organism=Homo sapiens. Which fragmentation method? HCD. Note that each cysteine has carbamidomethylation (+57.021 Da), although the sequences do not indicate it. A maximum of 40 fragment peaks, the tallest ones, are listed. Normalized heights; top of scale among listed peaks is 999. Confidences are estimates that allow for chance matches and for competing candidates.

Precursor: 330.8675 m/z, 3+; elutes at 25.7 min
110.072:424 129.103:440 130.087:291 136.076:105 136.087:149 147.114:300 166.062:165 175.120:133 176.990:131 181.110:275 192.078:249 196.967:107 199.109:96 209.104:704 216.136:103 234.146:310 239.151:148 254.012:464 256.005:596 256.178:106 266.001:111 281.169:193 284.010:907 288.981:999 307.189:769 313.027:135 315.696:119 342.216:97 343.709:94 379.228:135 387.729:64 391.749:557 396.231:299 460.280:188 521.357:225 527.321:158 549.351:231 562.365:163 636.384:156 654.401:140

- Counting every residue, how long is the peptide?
  Residues: 9.

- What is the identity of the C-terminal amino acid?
  The residue is lysine (K).

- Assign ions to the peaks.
  y1 +K: 147.114
y2 +S: 234.146
y5 +PPV: 527.321
y6(2+) +R: 342.216
y7(2+) +V: 391.749
y8(2+) +H: 460.280
y8(3+): 307.189
b2 +AH: 209.104
b5(2+) +VRP: 281.169
b7(2+) +PV: 379.228
y1-H2O: 129.103
y1-NH3: 130.087
y2-H2O: 216.136
a2: 181.110
imm(H): 110.072

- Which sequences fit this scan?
  AHVRPPVSK
Est. probability: 0.99